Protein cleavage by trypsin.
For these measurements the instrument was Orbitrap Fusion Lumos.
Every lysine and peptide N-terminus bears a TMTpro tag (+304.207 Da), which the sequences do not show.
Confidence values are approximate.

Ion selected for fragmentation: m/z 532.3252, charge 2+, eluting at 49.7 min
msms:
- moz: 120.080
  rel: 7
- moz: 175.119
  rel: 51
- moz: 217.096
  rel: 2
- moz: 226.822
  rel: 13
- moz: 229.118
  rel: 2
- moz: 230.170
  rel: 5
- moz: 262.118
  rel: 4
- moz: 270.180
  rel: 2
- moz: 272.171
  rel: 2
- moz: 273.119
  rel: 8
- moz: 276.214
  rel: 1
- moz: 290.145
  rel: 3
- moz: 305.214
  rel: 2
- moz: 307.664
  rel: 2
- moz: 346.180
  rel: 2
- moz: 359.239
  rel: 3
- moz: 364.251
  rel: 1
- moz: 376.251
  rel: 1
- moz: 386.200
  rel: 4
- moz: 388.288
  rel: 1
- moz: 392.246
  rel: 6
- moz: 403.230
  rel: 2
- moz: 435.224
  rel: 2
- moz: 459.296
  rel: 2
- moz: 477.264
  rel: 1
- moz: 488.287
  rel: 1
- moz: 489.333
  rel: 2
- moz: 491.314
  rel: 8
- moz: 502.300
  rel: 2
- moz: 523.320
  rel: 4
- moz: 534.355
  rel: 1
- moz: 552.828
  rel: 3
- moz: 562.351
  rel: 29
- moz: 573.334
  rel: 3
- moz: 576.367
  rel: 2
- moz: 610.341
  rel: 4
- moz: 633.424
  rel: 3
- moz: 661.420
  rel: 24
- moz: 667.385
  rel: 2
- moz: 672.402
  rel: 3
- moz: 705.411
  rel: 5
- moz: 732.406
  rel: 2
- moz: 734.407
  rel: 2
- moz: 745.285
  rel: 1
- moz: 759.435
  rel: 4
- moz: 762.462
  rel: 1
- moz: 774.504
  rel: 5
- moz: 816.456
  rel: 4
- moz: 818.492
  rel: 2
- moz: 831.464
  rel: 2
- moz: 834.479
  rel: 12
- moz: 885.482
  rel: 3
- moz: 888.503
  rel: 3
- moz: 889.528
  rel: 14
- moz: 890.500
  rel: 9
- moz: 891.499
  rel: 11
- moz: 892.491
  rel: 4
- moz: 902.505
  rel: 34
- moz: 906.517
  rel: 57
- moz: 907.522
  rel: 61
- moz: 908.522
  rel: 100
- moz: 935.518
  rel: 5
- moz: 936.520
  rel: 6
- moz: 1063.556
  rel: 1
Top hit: SVAVLDR (secure, 99%)
PTMs: only the fixed ones | Calculated mass: 1062.6358 Da | Share of listed intensity explained: 31% | Backbone bonds with an ion: 6 of 6 | Stretches of unproven order: none
Fragment assignments:
y1 175.119
internal-VAV 270.180
y2-NH3 273.119
y2 290.145
intact tag 305.214
a1 364.251
y3-NH3 386.200
b1 392.246
y3 403.230
b2 491.314
y4 502.300
parent-H2O++ 523.320
a3 534.355
b3 562.351
y5 573.334
a4 633.424
b4 661.420
y6 672.402
b5 774.504
b6 889.528